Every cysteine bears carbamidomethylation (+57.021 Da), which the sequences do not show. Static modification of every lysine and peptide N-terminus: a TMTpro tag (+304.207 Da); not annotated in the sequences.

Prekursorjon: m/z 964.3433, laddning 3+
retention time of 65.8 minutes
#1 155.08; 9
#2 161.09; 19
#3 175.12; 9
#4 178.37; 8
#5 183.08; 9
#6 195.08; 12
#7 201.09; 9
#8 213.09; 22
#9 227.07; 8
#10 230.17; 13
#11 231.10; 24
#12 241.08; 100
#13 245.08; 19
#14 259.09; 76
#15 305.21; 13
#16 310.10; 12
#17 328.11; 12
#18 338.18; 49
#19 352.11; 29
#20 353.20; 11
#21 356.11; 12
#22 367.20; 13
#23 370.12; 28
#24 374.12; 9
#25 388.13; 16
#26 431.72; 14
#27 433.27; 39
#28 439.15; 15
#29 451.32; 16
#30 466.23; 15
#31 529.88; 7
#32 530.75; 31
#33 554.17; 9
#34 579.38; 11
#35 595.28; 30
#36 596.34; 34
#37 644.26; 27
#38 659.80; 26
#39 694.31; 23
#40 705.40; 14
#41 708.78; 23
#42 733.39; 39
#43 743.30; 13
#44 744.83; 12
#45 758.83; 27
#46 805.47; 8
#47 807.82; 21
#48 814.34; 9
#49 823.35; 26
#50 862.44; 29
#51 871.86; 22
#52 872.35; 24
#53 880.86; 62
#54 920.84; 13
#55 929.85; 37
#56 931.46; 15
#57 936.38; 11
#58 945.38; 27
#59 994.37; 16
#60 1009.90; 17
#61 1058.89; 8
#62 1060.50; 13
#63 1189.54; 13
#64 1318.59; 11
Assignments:
- y2 +AA, 161.09
- b1 +Q, 433.27
- b2 +Y, 596.34
- b3 +H, 733.39
- b3²⁺, 367.20
- b4 +E, 862.44
- b4²⁺, 431.72
- b7²⁺ +S[Phospho]EE, 644.26
- b8²⁺ +E, 708.78
- b5-H3PO4, 931.46
- b5-H3PO4²⁺, 466.23
- b6-H3PO4, 1060.50
- b6-H3PO4²⁺, 530.75
- b7-H3PO4, 1189.54
- b7-H3PO4²⁺, 595.28
- b8-H3PO4, 1318.59
- b8-H3PO4²⁺, 659.80
- b9-H3PO4²⁺, 743.30
- b10-H3PO4²⁺, 807.82
- b11-H3PO4²⁺, 872.35
- b12-H3PO4²⁺, 929.85
- b13-H3PO4²⁺, 994.37
- b14-H3PO4²⁺, 1058.89
- a3, 705.40
- EED-H2O internal, 356.11
- EEE-H2O internal, 370.12
- EED internal, 374.12
- EEE internal, 388.13
- intact tag, 305.21
Rank 1: QYHES[Phospho]EEES[Phospho]EEDEEEEEEAA (0.99)
Mods: phosphorylation on S5 and phosphorylation on S9; Molecular formula: C104[13C]7H162N24[15N]2O60P2; Bonds covered: 7 of 19; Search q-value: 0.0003; Protein: Probable RNA-binding protein EIF1AD (Eif1ad, Q3THJ3); Order not fixed by the main ion series: S5-E7, S9-E18

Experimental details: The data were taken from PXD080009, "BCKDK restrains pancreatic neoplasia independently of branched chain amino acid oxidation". The origin of the sample is Mus musculus. Conditions of this sample: material: pancreas tissue; extract: phosphopeptide enrichment (Fe-NTA). The protease used was trypsin. MS instrument: Orbitrap Fusion Lumos | fragmentation: HCD.